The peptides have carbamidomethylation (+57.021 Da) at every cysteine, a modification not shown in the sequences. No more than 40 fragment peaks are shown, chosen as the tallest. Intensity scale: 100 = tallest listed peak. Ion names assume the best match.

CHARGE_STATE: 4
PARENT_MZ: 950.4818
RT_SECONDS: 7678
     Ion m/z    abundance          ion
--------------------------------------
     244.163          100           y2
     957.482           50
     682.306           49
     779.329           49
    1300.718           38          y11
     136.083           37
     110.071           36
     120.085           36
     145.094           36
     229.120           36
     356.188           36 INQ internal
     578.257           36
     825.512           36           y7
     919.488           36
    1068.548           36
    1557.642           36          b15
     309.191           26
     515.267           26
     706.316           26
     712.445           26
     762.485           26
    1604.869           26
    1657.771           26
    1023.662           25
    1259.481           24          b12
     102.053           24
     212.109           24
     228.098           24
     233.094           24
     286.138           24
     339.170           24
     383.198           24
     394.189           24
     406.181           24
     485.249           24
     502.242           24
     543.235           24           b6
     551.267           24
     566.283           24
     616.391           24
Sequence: AGADIDSM(+15.99)GFMFLNAVQSTVLTNVNYPTINQLIPK [doubtful]; AGADIDSMGFM(+15.99)FLNAVQSTVLTNVNYPTINQLIPK [doubtful]
The peaks do not settle the modification site.

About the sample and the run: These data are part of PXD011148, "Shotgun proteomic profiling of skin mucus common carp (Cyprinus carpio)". Sample origin: Cyprinus carpio. Conditions of this sample: material: skin mucus; treatment: non-exposed control; group: non-exposed control. The digest was prepared with trypsin. The measurements were made on TripleTOF 5600.